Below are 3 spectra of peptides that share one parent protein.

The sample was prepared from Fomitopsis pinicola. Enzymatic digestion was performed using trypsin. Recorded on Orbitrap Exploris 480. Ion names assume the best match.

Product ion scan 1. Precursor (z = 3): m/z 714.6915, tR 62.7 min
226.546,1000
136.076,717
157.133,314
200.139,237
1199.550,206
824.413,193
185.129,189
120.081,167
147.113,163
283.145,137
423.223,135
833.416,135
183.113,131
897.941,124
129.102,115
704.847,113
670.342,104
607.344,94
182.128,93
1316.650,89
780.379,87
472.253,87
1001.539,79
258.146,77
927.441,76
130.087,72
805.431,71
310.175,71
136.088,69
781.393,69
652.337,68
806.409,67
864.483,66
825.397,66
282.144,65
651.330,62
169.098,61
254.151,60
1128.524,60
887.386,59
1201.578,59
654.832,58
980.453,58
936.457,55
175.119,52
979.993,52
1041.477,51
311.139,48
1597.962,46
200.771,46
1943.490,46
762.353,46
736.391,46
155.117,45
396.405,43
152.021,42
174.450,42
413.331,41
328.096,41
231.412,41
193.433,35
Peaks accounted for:
y(1): 147.113
y(2): 310.175
y(5): 607.344
y(6): 736.391
y(7): 864.483
y(8): 1001.539
y(11): 1316.650
y(14) 2+: 824.413
y(15) 2+: 897.941
b(2): 185.129
y(1)-H2O: 129.102
y(1)-NH3: 130.087
a(2): 157.133
imm(F): 120.081
imm(Y): 136.076
Match: ALYFSMIDEAHKEPSLYK
Reliability: 0.99
Other contenders: nothing close
Apparently also in the isolation window: QVASNFEEVFEK, charge 2, m/z 713.85; its peaks: y(3) 423.223, y(6) 780.379, y(7) 927.441, y(9) 1128.524

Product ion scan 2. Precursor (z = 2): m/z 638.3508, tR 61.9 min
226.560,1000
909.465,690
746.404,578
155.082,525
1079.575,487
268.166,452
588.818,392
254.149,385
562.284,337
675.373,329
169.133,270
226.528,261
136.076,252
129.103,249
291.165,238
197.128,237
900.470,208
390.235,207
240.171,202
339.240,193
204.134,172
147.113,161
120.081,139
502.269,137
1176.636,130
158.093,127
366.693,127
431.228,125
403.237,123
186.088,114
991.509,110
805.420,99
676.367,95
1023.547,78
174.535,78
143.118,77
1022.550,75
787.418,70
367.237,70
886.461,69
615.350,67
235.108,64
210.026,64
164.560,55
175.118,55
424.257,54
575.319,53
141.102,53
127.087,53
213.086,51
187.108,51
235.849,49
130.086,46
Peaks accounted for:
y(1): 147.113
y(2): 204.134
y(3): 291.165
y(4): 390.235
y(6): 562.284
y(7): 675.373
y(8): 746.404
y(9): 909.465
y(10): 1022.550
y(11): 1079.575
y(12): 1176.636
y(12) 2+: 588.818
b(2): 197.128
b(3): 254.149
b(4): 367.237
b(9): 886.461
y(1)-H2O: 129.103
y(1)-NH3: 130.086
y(2)-NH3: 187.108
a(2): 169.133
a(4): 339.240
int PG-CO: 127.087
int PG: 155.082
int YA: 235.108
int PGI: 268.166
int PGIY: 431.228
int PGIYA: 502.269
int PGIYAL: 615.350
imm(Y): 136.076
y(10) isotope: 1023.547
Match: VPGIYALGDVSGK
Reliability: 0.99
Other contenders: nothing close

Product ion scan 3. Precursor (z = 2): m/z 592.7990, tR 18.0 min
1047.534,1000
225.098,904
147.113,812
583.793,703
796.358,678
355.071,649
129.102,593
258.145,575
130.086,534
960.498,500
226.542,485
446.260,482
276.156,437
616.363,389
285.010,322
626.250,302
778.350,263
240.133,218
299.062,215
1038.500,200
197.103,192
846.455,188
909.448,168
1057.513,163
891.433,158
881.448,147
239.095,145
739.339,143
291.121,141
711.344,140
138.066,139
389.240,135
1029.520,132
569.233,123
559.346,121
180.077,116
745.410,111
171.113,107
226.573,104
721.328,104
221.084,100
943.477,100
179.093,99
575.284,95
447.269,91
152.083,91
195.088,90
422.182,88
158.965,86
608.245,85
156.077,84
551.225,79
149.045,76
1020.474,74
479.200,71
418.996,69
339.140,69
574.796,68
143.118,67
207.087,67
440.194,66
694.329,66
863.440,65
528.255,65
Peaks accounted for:
y(1): 147.113
y(2): 276.156
y(3): 389.240
y(4): 446.260
y(5): 559.346
y(6): 616.363
y(7): 745.410
y(8): 846.455
y(9): 960.498
y(10): 1047.534
b(2): 225.098
b(3): 339.140
b(4): 440.194
b(5): 569.233
b(6): 626.250
b(7): 739.339
b(8): 796.358
b(9): 909.448
b(10): 1038.500
y(1)-H2O: 129.102
y(1)-NH3: 130.086
y(2)-H2O: 258.145
y(9)-NH3: 943.477
y(10)-H2O: 1029.520
b(2)-H2O: 207.087
b(4)-H2O: 422.182
b(5)-H2O: 551.225
b(6)-H2O: 608.245
b(7)-H2O: 721.328
b(8)-H2O: 778.350
b(9)-H2O: 891.433
b(10)-H2O: 1020.474
a(2): 197.103
a(7): 711.344
a(9): 881.448
p-H2O 2+: 583.793
int GL-CO: 143.118
int GL: 171.113
Match: HSNTEGLGLEK
Reliability: 0.99
Other contenders: nothing close

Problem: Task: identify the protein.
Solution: Glutathione reductase (FOMPIDRAFT_1037476, S8E5B9, Fomitopsis schrenkii).

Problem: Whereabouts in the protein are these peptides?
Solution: HSNTEGLGLEK (282-292), VPGIYALGDVSGK (313-325), ALYFSMIDEAHKEPSLYK (397-414).

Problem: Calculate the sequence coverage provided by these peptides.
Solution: Coverage 9% (42/472 residues).